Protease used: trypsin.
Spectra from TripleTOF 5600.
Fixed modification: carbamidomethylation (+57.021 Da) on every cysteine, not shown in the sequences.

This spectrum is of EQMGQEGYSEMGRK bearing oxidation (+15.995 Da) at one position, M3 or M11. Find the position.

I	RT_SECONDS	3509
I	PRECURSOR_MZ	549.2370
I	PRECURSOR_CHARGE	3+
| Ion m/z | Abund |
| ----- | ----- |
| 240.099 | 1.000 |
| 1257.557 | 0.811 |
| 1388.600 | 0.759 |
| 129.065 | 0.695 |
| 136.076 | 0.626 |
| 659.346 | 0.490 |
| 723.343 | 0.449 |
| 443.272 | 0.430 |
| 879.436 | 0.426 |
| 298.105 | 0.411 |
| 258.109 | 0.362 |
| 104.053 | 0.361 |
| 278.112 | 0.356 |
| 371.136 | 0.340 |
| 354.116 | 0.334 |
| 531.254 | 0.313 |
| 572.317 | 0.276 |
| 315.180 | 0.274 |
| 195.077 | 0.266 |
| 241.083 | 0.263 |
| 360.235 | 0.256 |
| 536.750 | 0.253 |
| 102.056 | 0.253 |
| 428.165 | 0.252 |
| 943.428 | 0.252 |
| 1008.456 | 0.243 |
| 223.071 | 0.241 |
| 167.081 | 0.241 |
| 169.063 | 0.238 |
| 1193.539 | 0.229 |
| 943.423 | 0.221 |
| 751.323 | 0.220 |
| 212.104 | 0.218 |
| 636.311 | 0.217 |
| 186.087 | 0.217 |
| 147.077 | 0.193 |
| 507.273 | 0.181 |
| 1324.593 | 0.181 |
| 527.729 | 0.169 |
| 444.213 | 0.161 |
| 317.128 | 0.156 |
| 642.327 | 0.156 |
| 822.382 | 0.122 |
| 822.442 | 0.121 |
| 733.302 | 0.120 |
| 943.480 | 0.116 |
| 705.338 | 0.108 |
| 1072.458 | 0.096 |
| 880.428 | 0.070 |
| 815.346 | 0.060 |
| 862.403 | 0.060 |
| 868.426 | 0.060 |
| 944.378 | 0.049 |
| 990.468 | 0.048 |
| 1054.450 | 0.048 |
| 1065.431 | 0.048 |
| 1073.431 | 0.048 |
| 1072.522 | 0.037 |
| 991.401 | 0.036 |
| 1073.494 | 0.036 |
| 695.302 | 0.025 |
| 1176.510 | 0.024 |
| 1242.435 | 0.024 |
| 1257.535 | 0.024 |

Ion(s) y9(2+) at 536.750, y6 at 723.343 and y11 at 1257.557: match for M11, no match for M3. Site: M11. Peptide: EQMGQEGYSEM[+15.9949]GRK.

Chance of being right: 0.99
Fragment ions: 360.235 y3; 507.273 y4; 636.311 y5; 723.343 y6; 943.428 y8; 1072.458 y9; 536.750 y9(2+); 1257.557 y11; 1388.600 y12; 258.109 b2; 443.272 y4-CH4SO; 572.317 y5-CH4SO; 659.346 y6-CH4SO; 705.338 y6-H2O; 879.436 y8-CH4SO; 1054.450 y9-H2O; 527.729 y9-H2O(2+); 1324.593 y12-CH4SO; 240.099 b2-H2O; 241.083 b2-NH3; 371.136 b3-H2O; 428.165 b4-H2O; 102.056 a1; 186.087 int GQ; 317.128 int QMG; 104.053 immonium M; 136.076 immonium Y